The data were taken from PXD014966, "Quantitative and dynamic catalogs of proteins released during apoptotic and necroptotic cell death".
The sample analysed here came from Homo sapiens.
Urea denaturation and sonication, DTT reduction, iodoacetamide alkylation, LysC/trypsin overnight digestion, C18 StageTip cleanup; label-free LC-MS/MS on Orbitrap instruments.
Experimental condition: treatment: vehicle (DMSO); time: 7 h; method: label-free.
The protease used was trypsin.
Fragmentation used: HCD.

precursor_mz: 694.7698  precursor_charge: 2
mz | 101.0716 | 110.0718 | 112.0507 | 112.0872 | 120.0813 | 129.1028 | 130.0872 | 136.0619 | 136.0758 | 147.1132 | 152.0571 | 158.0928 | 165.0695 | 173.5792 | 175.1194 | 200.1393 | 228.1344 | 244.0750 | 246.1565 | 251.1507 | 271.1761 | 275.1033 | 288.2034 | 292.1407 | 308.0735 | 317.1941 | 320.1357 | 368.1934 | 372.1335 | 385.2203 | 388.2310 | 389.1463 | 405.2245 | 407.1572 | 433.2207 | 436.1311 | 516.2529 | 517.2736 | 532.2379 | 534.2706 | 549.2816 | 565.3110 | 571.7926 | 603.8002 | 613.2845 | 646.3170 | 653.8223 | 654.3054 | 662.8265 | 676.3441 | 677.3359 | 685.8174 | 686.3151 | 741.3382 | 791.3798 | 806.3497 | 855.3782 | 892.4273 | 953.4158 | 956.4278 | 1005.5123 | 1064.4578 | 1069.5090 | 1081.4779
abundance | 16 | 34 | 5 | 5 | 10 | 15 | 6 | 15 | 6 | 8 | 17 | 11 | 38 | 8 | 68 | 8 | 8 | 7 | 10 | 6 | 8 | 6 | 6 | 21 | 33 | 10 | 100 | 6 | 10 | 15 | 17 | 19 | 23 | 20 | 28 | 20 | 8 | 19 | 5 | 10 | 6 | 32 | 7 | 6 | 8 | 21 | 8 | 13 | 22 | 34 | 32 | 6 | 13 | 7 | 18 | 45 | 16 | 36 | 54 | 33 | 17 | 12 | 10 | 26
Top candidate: M[Oxidation]C[Carbamidomethyl]QFC[Carbamidomethyl]EEAAAR (90%)
Modifications: oxidation on M1, carbamidomethylation on C2 and carbamidomethylation on C5; Calculated monoisotopic mass: 1387.5319 Da; Share of listed intensity explained: 34%; Backbone bonds with an ion: 9 of 10; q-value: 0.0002; Protein match: Phosphatidylinositol 4,5-bisphosphate 3-kinase catalytic subunit delta isoform (PIK3CD, O00329); Taxon: Homo sapiens; Residues the ladder does not order: M1-C2
Peak assignments: y1 = 175.12, y2 = 246.16, y3 = 317.19, y4 = 388.23, y5 = 517.27, y6 = 646.32, y7 = 806.35, y8 = 953.42, y9 = 1081.48, b2 = 308.07, b3 = 436.13, y1-NH3 = 158.09, y9-NH3 = 1064.46, y9-H2O^2 = 532.24, b2-CH4SO = 244.08, b3-CH4SO = 372.13, Imm-Q = 101.07, Imm-R-NH3 = 112.09, Imm-F = 120.08